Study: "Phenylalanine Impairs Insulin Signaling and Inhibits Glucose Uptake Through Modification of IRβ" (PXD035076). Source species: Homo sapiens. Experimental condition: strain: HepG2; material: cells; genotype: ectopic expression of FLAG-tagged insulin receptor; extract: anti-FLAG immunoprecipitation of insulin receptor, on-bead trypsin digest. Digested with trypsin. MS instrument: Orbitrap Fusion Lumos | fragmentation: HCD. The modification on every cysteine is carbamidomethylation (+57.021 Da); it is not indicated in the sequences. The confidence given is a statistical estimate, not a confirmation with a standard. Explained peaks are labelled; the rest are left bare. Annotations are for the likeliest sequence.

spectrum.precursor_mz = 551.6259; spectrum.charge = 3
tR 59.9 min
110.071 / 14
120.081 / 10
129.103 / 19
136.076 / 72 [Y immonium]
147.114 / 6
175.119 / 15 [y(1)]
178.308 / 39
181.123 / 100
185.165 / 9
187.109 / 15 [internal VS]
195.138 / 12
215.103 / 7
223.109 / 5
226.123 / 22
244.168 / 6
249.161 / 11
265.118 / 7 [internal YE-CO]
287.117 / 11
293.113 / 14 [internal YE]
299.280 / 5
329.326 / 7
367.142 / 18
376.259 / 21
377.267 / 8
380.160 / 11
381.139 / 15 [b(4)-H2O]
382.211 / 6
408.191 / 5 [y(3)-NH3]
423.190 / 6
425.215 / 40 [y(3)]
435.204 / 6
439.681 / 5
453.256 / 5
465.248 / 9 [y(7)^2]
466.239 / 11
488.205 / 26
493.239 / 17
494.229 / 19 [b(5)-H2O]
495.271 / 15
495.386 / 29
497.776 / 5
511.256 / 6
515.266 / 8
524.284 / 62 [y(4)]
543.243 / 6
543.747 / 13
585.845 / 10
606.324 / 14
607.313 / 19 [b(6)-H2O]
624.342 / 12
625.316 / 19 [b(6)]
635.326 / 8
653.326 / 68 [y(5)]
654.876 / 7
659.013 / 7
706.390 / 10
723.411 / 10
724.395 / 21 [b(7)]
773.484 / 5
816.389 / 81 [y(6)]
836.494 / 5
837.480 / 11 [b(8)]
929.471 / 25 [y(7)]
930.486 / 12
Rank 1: EPN[+0.9840]GLIVLYEVSYR
Chance of being right: 30%
Next best: EPNGLIVLYEVSYR selected as M+1, probability 15%
Either deamidation, or the instrument picked a heavier isotope.